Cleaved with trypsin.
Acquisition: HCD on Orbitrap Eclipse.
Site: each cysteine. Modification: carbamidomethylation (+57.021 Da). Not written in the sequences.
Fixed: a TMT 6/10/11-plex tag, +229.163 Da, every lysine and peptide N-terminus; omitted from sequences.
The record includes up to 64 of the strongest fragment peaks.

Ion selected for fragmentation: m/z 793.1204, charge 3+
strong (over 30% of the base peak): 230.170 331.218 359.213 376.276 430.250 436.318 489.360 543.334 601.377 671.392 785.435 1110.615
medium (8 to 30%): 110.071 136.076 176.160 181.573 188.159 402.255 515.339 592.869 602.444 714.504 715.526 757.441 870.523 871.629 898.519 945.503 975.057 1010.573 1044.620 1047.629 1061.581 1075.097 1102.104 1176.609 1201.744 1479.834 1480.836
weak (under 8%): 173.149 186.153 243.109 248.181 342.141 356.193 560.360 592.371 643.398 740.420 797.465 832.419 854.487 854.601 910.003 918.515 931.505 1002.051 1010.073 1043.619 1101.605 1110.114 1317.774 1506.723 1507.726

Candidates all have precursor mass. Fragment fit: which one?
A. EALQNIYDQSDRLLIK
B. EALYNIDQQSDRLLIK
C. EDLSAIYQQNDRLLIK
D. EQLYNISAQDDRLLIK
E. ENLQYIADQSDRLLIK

Candidate A, EALQNIYDQSDRLLIK. Match counts for b and y ions: 20 for A, 14 for B, 9 for C, 9 for D and 13 for E.

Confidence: 0.99
Annotation: imm Y 136.08, cleaved tag 230.17, int(QN) 243.11, a(1) 331.22, int(LQN) 356.19, b(1) 359.21, y(1) 376.28, a(2) 402.26, b(2) 430.25, y(5)²⁺ 436.32, y(2) 489.36, a(3) 515.34, b(3) 543.33, y(8)-H2O²⁺ 592.37, y(8)-NH3²⁺ 592.87, y(8)²⁺ 601.38, y(3) 602.44, a(4) 643.40, b(4) 671.39, y(4) 715.53, y(10)²⁺ 740.42, a(5) 757.44, b(5) 785.44, y(5)-NH3 854.60, a(6) 870.52, y(5) 871.63, b(6) 898.52, y(15)²⁺ 1010.07, b(7) 1061.58, b(8) 1176.61, y(8) 1201.74, y(10) 1479.83, y(10) isotope 1480.84, b(11) 1506.72, b(11) isotope 1507.73